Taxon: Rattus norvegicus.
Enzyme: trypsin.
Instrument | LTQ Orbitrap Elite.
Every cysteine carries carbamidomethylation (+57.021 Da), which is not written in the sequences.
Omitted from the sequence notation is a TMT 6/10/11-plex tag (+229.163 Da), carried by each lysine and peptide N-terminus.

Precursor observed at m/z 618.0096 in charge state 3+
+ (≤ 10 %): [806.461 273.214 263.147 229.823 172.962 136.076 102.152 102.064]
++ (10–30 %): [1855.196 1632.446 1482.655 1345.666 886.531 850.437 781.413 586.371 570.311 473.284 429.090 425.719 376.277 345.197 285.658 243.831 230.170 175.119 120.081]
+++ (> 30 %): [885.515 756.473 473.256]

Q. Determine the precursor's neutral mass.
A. Taking the proton mass 1.00728 off the m/z and then multiplying by 3 gives 1851.007 Da.

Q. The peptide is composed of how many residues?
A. It has 15 residues.

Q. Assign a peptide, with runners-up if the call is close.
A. DQPPNSVEGLLNALR
Confidence in the match: almost certain, 99%

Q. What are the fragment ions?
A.
175.119 y1
473.284 y4
586.371 y5
756.473 y7
885.515 y8
345.197 b1
473.256 b2
570.311 b3
781.413 b5
230.170 cleaved tag

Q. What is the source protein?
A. Fam49b protein (Cyrib, B2GUZ9), residues 290 to 304.

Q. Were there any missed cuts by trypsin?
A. No missed cleavages.